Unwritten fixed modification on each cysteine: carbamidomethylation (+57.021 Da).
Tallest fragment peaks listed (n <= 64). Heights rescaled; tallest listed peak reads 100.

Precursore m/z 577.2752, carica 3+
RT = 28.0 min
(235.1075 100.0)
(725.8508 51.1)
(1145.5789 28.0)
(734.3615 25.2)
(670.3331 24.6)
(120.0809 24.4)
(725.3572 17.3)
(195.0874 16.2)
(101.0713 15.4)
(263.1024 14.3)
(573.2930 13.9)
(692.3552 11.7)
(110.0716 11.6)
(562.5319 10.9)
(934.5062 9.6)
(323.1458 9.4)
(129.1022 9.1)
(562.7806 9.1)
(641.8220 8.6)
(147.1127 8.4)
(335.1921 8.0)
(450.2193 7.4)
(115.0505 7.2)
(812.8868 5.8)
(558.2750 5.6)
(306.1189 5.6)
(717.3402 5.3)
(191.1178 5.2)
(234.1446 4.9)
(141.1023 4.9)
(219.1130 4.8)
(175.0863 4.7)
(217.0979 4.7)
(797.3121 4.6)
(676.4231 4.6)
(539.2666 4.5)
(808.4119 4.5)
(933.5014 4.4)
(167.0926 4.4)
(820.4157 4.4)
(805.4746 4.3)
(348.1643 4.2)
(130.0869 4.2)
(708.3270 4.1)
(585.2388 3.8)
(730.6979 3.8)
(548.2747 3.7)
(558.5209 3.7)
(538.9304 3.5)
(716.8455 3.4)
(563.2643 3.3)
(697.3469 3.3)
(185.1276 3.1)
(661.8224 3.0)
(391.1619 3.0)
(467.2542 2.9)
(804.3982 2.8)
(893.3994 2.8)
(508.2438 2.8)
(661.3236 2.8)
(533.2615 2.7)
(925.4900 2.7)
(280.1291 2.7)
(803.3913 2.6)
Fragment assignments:
- y6, 692.36
- y7 +Q, 820.42
- y8 +L, 933.50
- y8++, 467.25
- y10 +PD, 1145.58
- y10++, 573.29
- y11++ +H, 641.82
- y12++ +G, 670.33
- y13++ +Q, 734.36
- y14+++ +F, 538.93
- b2 +DF, 263.10
- b3 +Q, 391.16
- b5 +GH, 585.24
- y1-H2O, 115.05
- y7-NH3, 803.39
- y12-H2O++, 661.32
- y12-NH3++, 661.82
- y13-H2O++, 725.36
- y13-NH3++, 725.85
- a2, 235.11
- internal GH-CO, 167.09
- internal GH, 195.09
- internal QGH, 323.15
- internal PDLQKD, 697.35
- immonium Q, 101.07
- immonium H, 110.07
- immonium F, 120.08
- y14+++ iso1, 539.27
Proposed peptide: DFQGHPDLQKDTSKN, almost certain, 99%
Mods: none
Calculated mass: 1728.8067 Da
Share of listed intensity explained: 70%
Backbone bonds with an ion: 8 of 14
Residues the ladder does not order: P6-D7, K10-N15

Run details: Sample from Homo sapiens. The sample: strain: Jurkat; extract: K-GG peptide immunoprecipitation; method: SILAC triple labelling (light/medium/heavy), basic reversed-phase fractionation; fraction: basic reversed-phase fraction 4. Fragmentation mode: HCD.